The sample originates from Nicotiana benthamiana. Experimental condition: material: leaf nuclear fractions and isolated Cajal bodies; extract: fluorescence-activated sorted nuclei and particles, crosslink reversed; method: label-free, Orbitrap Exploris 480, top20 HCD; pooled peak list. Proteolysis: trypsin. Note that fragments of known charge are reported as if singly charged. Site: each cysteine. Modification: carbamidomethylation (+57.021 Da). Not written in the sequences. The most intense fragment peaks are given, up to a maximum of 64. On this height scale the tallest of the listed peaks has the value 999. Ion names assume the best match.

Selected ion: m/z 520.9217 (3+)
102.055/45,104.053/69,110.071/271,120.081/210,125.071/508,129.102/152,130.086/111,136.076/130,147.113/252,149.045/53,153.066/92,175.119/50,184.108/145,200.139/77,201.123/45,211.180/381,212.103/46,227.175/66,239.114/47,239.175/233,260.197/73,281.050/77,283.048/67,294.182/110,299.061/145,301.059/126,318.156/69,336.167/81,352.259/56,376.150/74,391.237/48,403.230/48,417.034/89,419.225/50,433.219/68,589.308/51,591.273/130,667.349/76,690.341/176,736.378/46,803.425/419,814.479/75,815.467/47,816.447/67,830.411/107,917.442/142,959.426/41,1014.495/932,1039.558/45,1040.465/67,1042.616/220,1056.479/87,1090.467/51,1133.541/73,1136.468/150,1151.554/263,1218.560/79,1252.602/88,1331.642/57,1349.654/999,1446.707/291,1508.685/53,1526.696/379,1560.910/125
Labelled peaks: 147.11 = y1 +K, 260.20 = y2 +I, 391.24 = y3 +M, 667.35 = y5 +FE, 830.41 = y6 +Y, 917.44 = y7 +S, 1014.50 = y8 +P, 1151.55 = y9 +H, 1252.60 = y10 +T, 1349.65 = y11 +P, 1446.71 = y12 +P, 212.10 = b2 +NP, 129.10 = y1-H2O, 130.09 = y1-NH3, 1133.54 = y9-H2O, 1331.64 = y11-H2O, 184.11 = a2, 239.11 = internal TH, 318.16 = internal PTH-H2O, 336.17 = internal PTH, 433.22 = internal PPTH, 102.06 = immonium E, 104.05 = immonium M, 110.07 = immonium H, 120.08 = immonium F, 136.08 = immonium Y
Matches:
1. NPPTHPSYFEMIK, firm
Modified residues: none | Molecular formula: C72H105N17O20S | Mass error: -0.6 ppm | Share of listed intensity explained: 51% | Bond coverage: 11 of 12 | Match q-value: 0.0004 | Stretches of unproven order: F9-E10